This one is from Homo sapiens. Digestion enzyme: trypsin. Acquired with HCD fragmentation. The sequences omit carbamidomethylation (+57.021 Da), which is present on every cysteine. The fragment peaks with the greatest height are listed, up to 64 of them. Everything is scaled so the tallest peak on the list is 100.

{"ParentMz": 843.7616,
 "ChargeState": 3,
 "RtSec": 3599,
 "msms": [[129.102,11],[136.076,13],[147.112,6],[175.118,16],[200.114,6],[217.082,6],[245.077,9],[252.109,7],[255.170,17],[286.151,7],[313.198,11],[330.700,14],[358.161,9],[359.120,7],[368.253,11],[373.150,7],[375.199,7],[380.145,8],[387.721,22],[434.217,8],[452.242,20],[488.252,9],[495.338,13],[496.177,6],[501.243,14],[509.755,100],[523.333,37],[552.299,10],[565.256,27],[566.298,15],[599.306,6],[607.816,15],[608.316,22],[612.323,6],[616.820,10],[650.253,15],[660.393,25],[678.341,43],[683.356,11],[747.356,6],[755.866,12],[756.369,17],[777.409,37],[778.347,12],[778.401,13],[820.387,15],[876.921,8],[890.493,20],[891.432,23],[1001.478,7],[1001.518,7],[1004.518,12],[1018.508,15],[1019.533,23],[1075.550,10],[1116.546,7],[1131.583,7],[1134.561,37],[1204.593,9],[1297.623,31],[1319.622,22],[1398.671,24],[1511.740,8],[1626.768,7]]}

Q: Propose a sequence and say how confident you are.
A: (carb)-RIPIHNEDITYDELVLMMQR - confident, 99%

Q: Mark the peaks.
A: y1 +R (175.12), y3 +MQ (434.22), y4 +M (565.26), y5 +L (678.34), y6 +V (777.41), y7 +L (890.49), y8 +E (1019.53), y9 +D (1134.56), y10 +Y (1297.62), y11 +T (1398.67), y13 +DI (1626.77), b1 +(carb)-R (200.11), b2 +I (313.20), b4 +PI (523.33), b5 +H (660.39), b5 2+ (330.70), b6 2+ +N (387.72), b7 2+ +E (452.24), b8 +D (1018.51), b8 2+ (509.76), b9 +I (1131.58), b9 2+ (566.30), b10 2+ +T (616.82), b12 2+ +YD (755.87), b13 2+ +E (820.39), b14 2+ +L (876.92), y2-NH3 (286.15), y8-H2O (1001.52), y9-H2O (1116.55), b8-NH3 (1001.48), b8-NH3 2+ (501.24), b10-H2O 2+ (607.82), b12-NH3 2+ (747.36), a4 (495.34), int(ED-CO) (217.08), int(ED) (245.08), int(HN) (252.11), int(EDI) (358.16), int(NED) (359.12), int(TYD) (380.15), int(HNED) (496.18), imm Y (136.08), b10-H2O 2+ iso1 (608.32), b12 2+ iso1 (756.37)

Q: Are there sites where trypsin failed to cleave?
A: Yes, 1; the enzyme did not cut after R1.